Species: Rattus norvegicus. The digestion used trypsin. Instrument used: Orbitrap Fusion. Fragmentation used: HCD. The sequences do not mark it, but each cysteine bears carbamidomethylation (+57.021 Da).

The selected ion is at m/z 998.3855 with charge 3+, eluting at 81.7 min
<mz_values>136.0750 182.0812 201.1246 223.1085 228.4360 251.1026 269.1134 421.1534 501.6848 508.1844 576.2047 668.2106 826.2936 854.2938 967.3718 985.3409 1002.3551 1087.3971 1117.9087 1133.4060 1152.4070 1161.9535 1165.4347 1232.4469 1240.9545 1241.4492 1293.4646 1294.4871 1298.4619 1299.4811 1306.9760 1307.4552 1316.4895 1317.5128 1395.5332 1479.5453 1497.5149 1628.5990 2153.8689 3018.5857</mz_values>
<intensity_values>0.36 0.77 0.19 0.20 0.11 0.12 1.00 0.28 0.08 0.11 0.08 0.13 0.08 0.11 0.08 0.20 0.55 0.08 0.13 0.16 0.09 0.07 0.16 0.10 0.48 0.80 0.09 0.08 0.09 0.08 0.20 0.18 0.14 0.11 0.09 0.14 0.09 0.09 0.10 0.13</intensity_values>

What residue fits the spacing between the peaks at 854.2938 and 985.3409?
The separation is 131.0471, consistent with methionine (M) at residue mass 131.0405.

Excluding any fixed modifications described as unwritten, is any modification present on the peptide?
No, there is none to report.

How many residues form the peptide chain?
24 residues in total.

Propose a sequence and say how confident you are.
CPYSCWMTTEYPGHYGEDMDMISY
Probability: 0.90

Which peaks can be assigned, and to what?
immonium Y (136.0750), y1 (182.0812), internal IS (201.1246), y2-H2O (251.1026), y2 (269.1134), b3 (421.1534), b4 (508.1844), b5 (668.2106), b6 (854.2938), b15++ (967.3718), b7 (985.3409), b18++ (1117.9087), b20++ (1240.9545), b20++ iso1 (1241.4492), b10-H2O (1298.4619), b10 (1316.4895), b11 (1479.5453)

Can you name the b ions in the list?
b3, b4, b5, b6, b7, b10, b11, b15, b18 and b20.

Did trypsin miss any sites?
None present.

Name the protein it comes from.
Dermatopontin (Predicted), isoform CRA_a (Dpt, A0A096MJF1), residues 140 to 163.